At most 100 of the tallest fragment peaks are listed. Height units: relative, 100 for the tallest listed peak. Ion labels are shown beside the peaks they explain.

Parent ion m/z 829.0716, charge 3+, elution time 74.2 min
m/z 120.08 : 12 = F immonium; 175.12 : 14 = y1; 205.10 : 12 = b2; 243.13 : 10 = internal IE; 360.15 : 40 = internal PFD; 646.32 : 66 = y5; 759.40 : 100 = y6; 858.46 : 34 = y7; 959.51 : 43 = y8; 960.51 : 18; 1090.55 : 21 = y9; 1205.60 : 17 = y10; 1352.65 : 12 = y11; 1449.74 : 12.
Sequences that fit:
* GFIEQGTTTTPFDMTVLNELDR [good]
Mods: none
Chemical formula: C108H169N27O38S
Monoisotopic mass: 2484.1843 Da
Matched intensity: 93%
Bond coverage: 9 of 21
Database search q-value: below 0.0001
Protein's organism: Brucella abortus

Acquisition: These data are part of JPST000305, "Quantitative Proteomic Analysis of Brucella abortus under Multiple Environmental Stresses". The material is from Brucella abortus. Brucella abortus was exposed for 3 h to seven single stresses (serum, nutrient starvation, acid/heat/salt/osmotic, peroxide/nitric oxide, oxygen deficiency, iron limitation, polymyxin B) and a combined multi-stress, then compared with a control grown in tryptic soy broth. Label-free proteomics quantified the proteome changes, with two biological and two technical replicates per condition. Recorded for this sample: strain: 104-M; material: cells. Cleavage enzyme: trypsin. Source instrument: Q Exactive.